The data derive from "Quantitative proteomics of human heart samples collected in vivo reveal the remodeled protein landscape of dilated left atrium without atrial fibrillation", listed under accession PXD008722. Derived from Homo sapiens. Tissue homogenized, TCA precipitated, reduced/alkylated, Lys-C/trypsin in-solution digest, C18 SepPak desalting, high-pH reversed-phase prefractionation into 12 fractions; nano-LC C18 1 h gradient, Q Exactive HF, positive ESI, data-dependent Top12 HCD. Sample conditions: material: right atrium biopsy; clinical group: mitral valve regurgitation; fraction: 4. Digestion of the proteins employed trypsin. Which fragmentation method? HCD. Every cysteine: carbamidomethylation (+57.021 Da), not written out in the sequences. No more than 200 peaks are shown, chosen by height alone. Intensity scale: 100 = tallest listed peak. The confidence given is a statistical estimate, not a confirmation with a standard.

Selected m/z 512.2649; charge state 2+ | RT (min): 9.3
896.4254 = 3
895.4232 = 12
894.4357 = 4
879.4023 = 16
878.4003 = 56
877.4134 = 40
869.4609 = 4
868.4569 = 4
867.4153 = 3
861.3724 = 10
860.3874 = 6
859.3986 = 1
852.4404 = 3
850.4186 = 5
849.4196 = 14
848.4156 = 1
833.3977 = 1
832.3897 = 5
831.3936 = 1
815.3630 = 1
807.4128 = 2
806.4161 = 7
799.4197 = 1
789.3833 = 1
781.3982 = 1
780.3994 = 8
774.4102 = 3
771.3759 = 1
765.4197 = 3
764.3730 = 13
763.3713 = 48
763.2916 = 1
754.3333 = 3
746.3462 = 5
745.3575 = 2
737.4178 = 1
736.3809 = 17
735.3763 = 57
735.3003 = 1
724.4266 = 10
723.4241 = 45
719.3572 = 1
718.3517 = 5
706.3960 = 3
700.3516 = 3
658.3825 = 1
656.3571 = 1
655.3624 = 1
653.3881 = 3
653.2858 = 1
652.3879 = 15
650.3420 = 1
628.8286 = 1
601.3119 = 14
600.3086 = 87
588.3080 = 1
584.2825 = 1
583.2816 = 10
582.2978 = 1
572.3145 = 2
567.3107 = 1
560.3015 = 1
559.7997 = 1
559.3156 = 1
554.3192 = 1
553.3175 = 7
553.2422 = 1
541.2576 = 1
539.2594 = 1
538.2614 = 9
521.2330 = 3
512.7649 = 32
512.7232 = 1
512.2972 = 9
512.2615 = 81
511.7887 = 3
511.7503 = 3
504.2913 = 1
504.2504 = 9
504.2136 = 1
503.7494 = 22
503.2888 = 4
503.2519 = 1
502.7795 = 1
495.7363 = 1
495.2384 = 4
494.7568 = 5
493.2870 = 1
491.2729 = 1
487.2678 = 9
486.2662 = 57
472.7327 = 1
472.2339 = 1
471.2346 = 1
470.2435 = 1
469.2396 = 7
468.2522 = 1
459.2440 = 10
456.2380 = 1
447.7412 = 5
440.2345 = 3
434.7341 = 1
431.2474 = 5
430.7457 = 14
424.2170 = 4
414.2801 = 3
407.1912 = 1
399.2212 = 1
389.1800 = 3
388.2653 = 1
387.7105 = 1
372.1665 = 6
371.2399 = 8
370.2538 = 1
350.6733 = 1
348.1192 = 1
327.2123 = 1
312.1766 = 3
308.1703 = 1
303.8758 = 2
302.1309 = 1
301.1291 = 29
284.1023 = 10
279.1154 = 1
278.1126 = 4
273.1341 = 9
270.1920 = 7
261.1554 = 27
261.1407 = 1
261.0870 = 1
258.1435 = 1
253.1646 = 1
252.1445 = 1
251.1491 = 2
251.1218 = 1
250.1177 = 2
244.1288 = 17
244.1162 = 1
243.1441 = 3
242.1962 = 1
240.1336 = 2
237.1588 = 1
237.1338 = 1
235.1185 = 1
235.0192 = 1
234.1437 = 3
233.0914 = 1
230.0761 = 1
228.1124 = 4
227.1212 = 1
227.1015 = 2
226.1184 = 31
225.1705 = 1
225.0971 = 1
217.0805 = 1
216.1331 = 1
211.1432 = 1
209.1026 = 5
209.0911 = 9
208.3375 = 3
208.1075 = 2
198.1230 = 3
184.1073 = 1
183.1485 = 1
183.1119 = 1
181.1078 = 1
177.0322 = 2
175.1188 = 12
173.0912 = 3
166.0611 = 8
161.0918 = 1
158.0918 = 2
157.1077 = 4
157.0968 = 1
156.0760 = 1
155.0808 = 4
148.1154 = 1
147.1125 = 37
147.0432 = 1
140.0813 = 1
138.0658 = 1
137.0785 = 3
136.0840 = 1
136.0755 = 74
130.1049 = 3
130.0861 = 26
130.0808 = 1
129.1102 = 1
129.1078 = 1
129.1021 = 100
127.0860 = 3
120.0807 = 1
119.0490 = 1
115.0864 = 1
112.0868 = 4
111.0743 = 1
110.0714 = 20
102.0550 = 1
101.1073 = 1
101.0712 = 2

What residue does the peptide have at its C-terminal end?
Lysine, i.e. K.

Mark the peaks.
147.1125 = y1, 261.1554 = y2, 424.2170 = y3, 538.2614 = y4, 653.2858 = y5, 754.3333 = y6, 867.4153 = y7, 270.1920 = b2, 371.2399 = b3, 486.2662 = b4, 600.3086 = b5, 763.3713 = b6, 877.4134 = b7, 129.1021 = y1-H2O, 130.0861 = y1-NH3, 243.1441 = y2-H2O, 244.1288 = y2-NH3, 407.1912 = y3-NH3, 521.2330 = y4-NH3, 253.1646 = b2-NH3, 468.2522 = b4-H2O, 469.2396 = b4-NH3, 582.2978 = b5-H2O, 583.2816 = b5-NH3, 745.3575 = b6-H2O, 746.3462 = b6-NH3, 859.3986 = b7-H2O, 860.3874 = b7-NH3, 242.1962 = a2, 572.3145 = a5, 735.3763 = a6, 849.4196 = a7, 503.7494 = precursor-NH3^2, 512.2615 = precursor^2, 217.0805 = internal-TD, 230.0761 = internal-DN, 250.1177 = internal-NY-CO, 278.1126 = internal-NY, 101.1073 = immonium K, 112.0868 = immonium R-NH3, 136.0755 = immonium Y, 137.0785 = immonium Y M+1, 148.1154 = y1 M+1, 251.1218 = internal-NY-CO M+1, 279.1154 = internal-NY M+1, 470.2435 = b4-NH3 M+1, 487.2678 = b4 M+1, 504.2504 = precursor-NH3^2 M+1, 512.7649 = precursor^2 M+1, 539.2594 = y4 M+1, 584.2825 = b5-NH3 M+1, 601.3119 = b5 M+1, 736.3809 = a6 M+1, 764.3730 = b6 M+1, 850.4186 = a7 M+1

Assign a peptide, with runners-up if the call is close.
  RLTDNYNK	99%
Probable second peptide in the scan: YHAVLQHR [z=2] - 175.1188 = y1, 301.1291 = b2, 312.1766 = y2, 372.1665 = b3, 440.2345 = y3, 471.2346 = b4, 553.3175 = y4, 652.3879 = y5, 723.4241 = y6